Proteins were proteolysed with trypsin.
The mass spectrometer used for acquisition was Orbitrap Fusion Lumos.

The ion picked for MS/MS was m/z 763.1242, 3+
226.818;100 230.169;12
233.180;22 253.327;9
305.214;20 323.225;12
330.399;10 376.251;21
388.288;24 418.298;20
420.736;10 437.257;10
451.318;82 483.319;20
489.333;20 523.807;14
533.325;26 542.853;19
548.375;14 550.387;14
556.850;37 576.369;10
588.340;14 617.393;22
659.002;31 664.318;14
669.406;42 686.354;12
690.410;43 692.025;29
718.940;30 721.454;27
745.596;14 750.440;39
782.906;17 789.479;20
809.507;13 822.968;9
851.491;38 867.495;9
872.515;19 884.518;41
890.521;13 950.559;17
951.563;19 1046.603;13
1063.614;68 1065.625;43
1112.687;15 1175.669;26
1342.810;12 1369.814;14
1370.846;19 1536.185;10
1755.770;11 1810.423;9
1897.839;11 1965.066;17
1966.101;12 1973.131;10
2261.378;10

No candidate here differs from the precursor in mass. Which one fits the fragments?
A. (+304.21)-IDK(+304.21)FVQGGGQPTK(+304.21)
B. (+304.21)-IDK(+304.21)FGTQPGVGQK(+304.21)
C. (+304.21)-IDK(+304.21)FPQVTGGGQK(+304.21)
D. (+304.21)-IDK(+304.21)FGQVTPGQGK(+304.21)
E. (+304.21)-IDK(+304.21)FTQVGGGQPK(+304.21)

Option: C; peptide: (+304.21)-IDK(+304.21)FPQVTGGGQK(+304.21).

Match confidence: 0.99
Fragment matches: 305.214 [intact tag], 418.298 [b1], 451.318 [y1], 483.319 [b3^2], 533.325 [b2], 556.850 [b4^2], 588.340 [y9^2], 669.406 [b6^2], 718.940 [b7^2], 750.440 [y5], 851.491 [y6], 950.559 [y7], 951.563 [y7+i], 1112.687 [b4], 1175.669 [y9]